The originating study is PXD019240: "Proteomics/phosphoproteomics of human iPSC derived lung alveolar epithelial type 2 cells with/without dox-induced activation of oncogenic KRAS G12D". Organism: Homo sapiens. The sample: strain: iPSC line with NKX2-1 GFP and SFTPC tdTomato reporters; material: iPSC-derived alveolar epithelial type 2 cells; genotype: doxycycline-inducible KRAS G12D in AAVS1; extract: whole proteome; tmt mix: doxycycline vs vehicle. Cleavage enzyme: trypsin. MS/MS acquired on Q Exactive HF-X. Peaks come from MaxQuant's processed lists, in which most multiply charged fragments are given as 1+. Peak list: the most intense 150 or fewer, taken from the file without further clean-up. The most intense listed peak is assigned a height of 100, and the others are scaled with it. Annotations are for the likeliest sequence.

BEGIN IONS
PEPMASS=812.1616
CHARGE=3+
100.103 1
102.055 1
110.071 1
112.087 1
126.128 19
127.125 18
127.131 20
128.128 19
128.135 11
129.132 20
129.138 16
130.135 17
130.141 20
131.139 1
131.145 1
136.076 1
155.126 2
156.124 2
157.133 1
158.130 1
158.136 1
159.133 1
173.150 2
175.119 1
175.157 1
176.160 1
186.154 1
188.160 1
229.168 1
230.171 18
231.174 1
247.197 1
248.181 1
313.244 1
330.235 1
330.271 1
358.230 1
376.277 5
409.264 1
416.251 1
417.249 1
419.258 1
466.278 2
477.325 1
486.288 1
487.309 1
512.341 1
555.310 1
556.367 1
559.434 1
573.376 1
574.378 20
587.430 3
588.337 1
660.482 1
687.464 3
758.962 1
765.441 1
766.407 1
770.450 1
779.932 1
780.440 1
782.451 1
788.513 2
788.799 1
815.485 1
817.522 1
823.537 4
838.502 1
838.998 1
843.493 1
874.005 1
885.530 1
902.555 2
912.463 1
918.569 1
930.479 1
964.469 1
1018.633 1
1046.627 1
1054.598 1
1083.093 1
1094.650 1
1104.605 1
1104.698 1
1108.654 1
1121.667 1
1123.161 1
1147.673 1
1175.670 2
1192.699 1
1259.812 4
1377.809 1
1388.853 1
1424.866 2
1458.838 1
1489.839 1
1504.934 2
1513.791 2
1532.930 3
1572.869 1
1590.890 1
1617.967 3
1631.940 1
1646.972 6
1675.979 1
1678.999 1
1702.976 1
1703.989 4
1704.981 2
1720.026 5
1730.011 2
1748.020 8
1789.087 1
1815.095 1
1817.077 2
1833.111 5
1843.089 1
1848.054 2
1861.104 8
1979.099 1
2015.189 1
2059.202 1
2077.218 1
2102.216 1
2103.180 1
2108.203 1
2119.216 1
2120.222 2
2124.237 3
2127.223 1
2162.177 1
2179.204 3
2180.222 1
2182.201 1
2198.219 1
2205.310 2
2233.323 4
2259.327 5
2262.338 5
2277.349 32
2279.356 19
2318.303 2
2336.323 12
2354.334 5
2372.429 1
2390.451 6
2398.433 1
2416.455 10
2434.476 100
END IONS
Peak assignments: y(1) +K[TMT6plex] = 376.277, y(2) +T = 477.325, y(3) +P = 574.378, y(4) +L = 687.464, y(5) +T = 788.513, y(6) +N = 902.555, y(7) +K[TMT6plex] = 1259.812, y(8) +E = 1388.853, y(9)++ +Q = 758.962, y(10) +T = 1617.967, y(11)++ +E = 874.005, y(12) +T = 1848.054, b(1) +[TMT6plex]-K[TMT6plex] = 587.430, b(3) +TE = 817.522, b(3)++ = 409.264, b(4) +T = 918.569, b(5) +Q = 1046.627, b(6) +E = 1175.670, b(6)++ = 588.337, b(7) +K[TMT6plex] = 1532.930, b(8) +N = 1646.972, b(9) +T = 1748.020, b(10) +L = 1861.104, b(12) +PT = 2059.202, y(3)-H2O = 556.367, y(6)-NH3 = 885.530, b(9)-H2O = 1730.011, b(10)-H2O = 1843.089, a(1) = 559.434, a(2) = 660.482, a(5) = 1018.633, a(6) = 1147.673, a(7) = 1504.934, a(9) = 1720.026, a(10) = 1833.111, prec = 2434.476, Imm-E = 102.055, tag ion = 230.171, reporter = 126.128, reporter = 127.125, reporter = 127.131, reporter = 128.128, reporter = 128.135, reporter = 129.132, reporter = 129.138, reporter = 130.135, reporter = 130.141, reporter = 131.139, reporter = 131.145, tag ion isotope = 231.174
Proposed sequence: [TMT6plex]-K[TMT6plex]TETQEK[TMT6plex]NTLPTK[TMT6plex]
Conf.: 0.99
Other possibilities: nothing close
Mods: a TMT 6/10/11-plex tag on the N-terminus, a TMT 6/10/11-plex tag on K1, a TMT 6/10/11-plex tag on K7 and a TMT 6/10/11-plex tag on K13
Precursor error: +0.6 ppm
Share of listed intensity explained: 69%
Bond coverage: 12 of 12
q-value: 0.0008
Source protein: Thymosin beta-10 (TMSB10, P63313)
Protein positions: 20-32
Taxon: Homo sapiens
Residues whose order the peaks leave open: none